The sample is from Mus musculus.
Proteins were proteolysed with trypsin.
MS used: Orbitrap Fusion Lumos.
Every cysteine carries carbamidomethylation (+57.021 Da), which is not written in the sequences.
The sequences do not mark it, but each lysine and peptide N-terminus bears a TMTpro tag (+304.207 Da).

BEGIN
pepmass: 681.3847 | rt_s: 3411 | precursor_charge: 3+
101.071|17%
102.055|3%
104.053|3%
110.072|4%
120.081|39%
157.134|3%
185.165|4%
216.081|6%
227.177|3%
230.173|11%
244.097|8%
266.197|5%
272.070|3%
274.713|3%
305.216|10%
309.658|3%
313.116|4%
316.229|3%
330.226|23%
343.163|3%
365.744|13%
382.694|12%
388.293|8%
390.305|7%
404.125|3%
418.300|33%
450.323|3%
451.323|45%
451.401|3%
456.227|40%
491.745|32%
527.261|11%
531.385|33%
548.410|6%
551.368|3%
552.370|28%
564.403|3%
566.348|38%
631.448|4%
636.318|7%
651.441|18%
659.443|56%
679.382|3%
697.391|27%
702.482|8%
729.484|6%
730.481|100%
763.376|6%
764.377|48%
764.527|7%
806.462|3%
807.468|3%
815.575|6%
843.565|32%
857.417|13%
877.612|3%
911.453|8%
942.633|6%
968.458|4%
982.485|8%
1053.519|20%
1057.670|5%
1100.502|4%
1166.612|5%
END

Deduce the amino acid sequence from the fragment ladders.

Charge 3+ and m/z 681.3847 put the neutral mass of the precursor at 2041.132 Da.

Stepping through the y ions from the C-terminus, beginning from water plus a proton (19.018):
y1 451.323: +432.305 = K(+304.21)
y2 566.348: +115.025 = D
y3 697.391: +131.043 = M
y4 857.417: +160.026 = C(+57.02)
y6 1100.502: +243.085 = possibly D + Q, or E + N, or G + W
Difference between MH+ and the last y ion: 941.64 = residues not identified by this step

b ladder from the N-terminus, baseline proton = 1.007:
b1 418.300: +417.293 = L/I with the terminal +304.21
b2 531.385: +113.085 = L/I
b3 659.443: +128.058 = Q
b4 730.481: +71.038 = A
b5 843.565: +113.084 = L/I
b6 942.633: +99.068 = V
b7 1057.670: +115.037 = D

Given the precursor mass, the b ion at 1057.670 and the y ion at 857.417 break bonds that are 128.06 apart: Q

Peptide: LLQAIVDQCMDK | calculated mass: 2041.120 Da. The mass differences alone cannot distinguish L from I.

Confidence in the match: 99%
Ion assignments: 451.323: y1, 566.348: y2, 697.391: y3, 857.417: y4, 1100.502: y6, 418.300: b1, 531.385: b2, 659.443: b3, 730.481: b4, 843.565: b5, 942.633: b6, 1057.670: b7, 679.382: y3-H2O, 968.458: y5-NH3, 390.305: a1, 631.448: a3, 702.482: a4, 815.575: a5, 343.163: int(VDQ), 404.125: int(DQC), 101.071: imm Q, 104.053: imm M, 305.216: intact tag